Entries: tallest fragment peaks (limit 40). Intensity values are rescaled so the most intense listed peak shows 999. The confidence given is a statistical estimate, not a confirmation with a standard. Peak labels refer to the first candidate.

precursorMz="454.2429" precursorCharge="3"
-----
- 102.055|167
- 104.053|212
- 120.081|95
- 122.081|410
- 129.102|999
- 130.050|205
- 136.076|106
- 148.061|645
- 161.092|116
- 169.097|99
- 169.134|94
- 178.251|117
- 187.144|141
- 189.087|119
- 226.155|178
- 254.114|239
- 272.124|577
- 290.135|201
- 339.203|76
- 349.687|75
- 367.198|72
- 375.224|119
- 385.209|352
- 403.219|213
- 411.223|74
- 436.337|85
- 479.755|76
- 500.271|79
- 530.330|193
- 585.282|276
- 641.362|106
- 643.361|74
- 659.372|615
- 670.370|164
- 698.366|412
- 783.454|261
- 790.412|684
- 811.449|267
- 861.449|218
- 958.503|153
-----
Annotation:
148.06  y1 +E
530.33  y4 +RLI
659.37  y5 +E
790.41  y6 +M
861.45  y7 +A
958.50  y8 +P
479.76  y8^2+
189.09  b2 +TS
290.14  b3 +T
403.22  b4 +I
500.27  b5 +P
130.05  y1-H2O
641.36  y5-H2O
272.12  b3-H2O
385.21  b4-H2O
161.09  a2
375.22  a4
169.10  internal PA
585.28  internal PAMER
698.37  internal PAMERL
102.06  E immonium
104.05  M immonium
Candidate: TSTIPAMERLIE
P(correct): 99%
Modifications: none; Formula: C58H101N15O20S; Monoisotopic mass: 1359.7068 Da; Bonds covered: 8 of 11; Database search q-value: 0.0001; Species: Homo sapiens

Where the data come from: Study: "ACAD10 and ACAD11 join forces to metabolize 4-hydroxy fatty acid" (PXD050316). Organism of origin: Homo sapiens. Recorded for this sample: material: cell lysate affinity pull-down; extract: anti-HA pull-down. Digestion enzyme: Glu-C. Which instrument and fragmentation? Orbitrap Fusion Lumos and HCD.